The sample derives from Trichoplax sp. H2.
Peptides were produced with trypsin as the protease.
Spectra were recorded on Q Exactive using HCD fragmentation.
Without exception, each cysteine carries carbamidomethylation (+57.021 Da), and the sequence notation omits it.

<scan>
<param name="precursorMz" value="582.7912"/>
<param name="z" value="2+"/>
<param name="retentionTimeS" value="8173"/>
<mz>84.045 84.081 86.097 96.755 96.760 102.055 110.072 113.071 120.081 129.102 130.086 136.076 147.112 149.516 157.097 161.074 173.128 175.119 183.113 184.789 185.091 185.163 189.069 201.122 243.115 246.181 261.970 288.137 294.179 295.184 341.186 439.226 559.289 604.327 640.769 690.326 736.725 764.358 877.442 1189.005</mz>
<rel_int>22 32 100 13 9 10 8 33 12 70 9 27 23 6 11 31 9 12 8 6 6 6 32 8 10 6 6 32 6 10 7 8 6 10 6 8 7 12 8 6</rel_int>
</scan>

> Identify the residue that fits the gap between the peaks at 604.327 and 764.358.
They sit 160.031 apart, and that matches cysteine (C) with carbamidomethylation (residue mass 160.031).

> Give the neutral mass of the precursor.
In daltons, 1163.568, from (m/z − 1.00728) × 2.

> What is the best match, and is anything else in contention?
GMVLCAADTVK
Certainty: 99%

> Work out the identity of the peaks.
147.112 -> y1, 246.181 -> y2, 604.327 -> y6, 764.358 -> y7, 877.442 -> y8, 439.226 -> y8++, 189.069 -> b2, 288.137 -> b3, 129.102 -> y1-H2O, 130.086 -> y1-NH3, 161.074 -> a2, 173.128 -> int(TV-CO), 183.113 -> int(TV-H2O), 201.122 -> int(TV), 84.081 -> imm(K-NH3), 86.097 -> imm(L/I)

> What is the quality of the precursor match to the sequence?
With a calculated m/z of 582.7912, the error comes to 0.0 ppm.